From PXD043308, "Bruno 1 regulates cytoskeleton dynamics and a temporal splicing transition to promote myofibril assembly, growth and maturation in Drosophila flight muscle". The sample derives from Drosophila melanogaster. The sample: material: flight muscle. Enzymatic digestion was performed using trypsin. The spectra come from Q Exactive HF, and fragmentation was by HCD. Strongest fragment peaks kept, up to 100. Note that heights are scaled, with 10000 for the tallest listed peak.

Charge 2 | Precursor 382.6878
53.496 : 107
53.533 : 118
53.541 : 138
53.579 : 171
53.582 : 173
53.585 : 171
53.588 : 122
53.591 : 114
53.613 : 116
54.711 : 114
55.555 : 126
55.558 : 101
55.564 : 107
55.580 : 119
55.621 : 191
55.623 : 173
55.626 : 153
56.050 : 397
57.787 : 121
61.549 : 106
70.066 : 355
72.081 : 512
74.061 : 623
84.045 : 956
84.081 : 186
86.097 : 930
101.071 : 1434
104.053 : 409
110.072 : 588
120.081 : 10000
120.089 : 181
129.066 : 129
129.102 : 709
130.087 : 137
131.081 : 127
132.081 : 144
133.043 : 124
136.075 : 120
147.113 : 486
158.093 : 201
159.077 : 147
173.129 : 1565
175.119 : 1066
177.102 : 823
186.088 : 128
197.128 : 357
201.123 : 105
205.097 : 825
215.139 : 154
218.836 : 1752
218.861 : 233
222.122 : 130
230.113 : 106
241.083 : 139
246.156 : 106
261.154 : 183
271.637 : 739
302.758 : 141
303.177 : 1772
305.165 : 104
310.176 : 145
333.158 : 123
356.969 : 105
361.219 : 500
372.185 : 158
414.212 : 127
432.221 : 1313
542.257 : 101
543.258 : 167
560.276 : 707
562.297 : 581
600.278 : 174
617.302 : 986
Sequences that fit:
  FGQEGAR (very high, 99%)
Molecular formula: C32H49N11O11
Precursor error: -0.3 ppm
Share of listed intensity explained: 59%
Bonds covered: 6 of 6
Taxon: Drosophila melanogaster
Measured neutral mass: 763.361 Da
Explained peaks:
120.081 → Imm-F
303.177 → y3
101.071 → Imm-Q
432.221 → y4
175.119 → y1
617.302 → y6
84.045 → Imm-E-H2O
205.097 → b2
177.102 → a2
271.637 → y5-H2O 2+
560.276 → y5
158.093 → y1-NH3
600.278 → y6-NH3
543.258 → y5-NH3
129.066 → int. GA
186.088 → int. GQ
414.212 → y4-H2O
333.158 → b3
246.156 → y2
305.165 → a3